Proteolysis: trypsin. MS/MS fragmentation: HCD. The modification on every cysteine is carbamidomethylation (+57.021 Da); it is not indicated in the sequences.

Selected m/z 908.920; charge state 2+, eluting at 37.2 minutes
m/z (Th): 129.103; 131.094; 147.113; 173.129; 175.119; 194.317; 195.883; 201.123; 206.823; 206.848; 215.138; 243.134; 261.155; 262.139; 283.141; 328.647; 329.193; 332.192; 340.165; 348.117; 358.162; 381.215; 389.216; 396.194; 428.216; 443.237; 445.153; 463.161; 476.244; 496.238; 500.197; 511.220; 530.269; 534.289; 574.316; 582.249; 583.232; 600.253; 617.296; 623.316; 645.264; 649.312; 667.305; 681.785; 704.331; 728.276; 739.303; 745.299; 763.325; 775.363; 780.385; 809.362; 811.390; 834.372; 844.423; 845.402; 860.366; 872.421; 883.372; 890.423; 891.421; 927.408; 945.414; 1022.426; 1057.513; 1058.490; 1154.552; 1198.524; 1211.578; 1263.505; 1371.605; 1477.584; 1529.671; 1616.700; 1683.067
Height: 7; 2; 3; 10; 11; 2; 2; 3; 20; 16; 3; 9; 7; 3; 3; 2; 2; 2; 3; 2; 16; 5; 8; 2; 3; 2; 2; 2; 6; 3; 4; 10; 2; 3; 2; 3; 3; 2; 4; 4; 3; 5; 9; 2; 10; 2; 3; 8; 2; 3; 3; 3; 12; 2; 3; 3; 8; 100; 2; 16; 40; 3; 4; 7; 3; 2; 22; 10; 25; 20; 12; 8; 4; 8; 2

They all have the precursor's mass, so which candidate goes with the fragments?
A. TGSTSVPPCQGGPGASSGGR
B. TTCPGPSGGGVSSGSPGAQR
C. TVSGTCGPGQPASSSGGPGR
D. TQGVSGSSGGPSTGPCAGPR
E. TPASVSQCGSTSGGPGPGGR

The answer is C. Series b and y, matched ions: 1 for A, 2 for B, 16 for C, 4 for D and 2 for E.

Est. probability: 0.99
Peak annotations: 173.13 -> a2, 175.12 -> y1, 201.12 -> b2, 283.14 -> PGQ internal, 329.19 -> y3, 428.22 -> b5-H2O, 443.24 -> y5, 530.27 -> y6, 617.30 -> y7, 645.26 -> b7-H2O, 704.33 -> y8, 775.36 -> y9, 872.42 -> y10, 927.41 -> b10-H2O, 945.41 -> b10, 1057.51 -> y12, 1154.55 -> y13, 1211.58 -> y14, 1371.61 -> y15, 1529.67 -> y17, 1616.70 -> y18